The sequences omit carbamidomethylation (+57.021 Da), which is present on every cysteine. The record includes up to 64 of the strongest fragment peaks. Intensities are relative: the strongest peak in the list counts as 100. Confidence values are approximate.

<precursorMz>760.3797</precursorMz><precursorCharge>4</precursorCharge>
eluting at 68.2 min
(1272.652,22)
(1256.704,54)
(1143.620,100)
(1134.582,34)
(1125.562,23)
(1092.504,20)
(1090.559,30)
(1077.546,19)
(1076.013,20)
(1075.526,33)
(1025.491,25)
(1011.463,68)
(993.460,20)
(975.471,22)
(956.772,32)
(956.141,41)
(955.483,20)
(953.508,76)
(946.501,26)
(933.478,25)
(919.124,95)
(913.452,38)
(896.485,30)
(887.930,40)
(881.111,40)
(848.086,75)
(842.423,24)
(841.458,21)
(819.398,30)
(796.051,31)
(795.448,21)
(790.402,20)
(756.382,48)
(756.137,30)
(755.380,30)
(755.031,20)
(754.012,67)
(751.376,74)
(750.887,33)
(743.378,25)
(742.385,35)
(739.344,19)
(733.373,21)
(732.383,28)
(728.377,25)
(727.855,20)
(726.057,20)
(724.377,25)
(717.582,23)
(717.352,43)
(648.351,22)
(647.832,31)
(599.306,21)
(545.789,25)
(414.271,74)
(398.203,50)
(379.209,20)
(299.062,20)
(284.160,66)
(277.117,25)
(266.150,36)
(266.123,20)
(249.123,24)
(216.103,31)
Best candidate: [Acetyl]-LQNVGVHVTHHHVEDGFHGTFSFPGLK (fair)
Peak assignments: [(414.27, "y4"), (795.45, "y7"), (896.49, "y8"), (953.51, "y9"), (1090.56, "y10"), (545.79, "y10(2+)"), (647.83, "y12(2+)"), (819.40, "y15(2+)"), (887.93, "y16(2+)"), (1075.53, "y19(2+)"), (717.35, "y19(3+)"), (796.05, "y21(3+)"), (848.09, "y23(3+)"), (881.11, "y24(3+)"), (919.12, "y25(3+)"), (284.16, "b2"), (398.20, "b3"), (750.89, "b13(2+)"), (266.15, "b2-H2O"), (742.39, "b13-NH3(2+)"), (756.14, "p-NH3(4+)"), (249.12, "int(TF)"), (756.38, "p-NH3(4+) M+1")]

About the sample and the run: The sample is from Mus musculus. The study asks whether glycolipid- and galectin-driven (GL-Lect) endocytosis operates in mouse intestinal enterocytes. Galectins in jejunum enterocyte lysates were enriched with lactose beads and identified by MS. His-tagged galectin-3 bound to jejunum (versus PBS alone) was pulled down with Ni-NTA to identify its binding partners. Sample conditions: strain: C57BL/6; material: jejunum enterocytes. The protease used was trypsin. These are HCD spectra.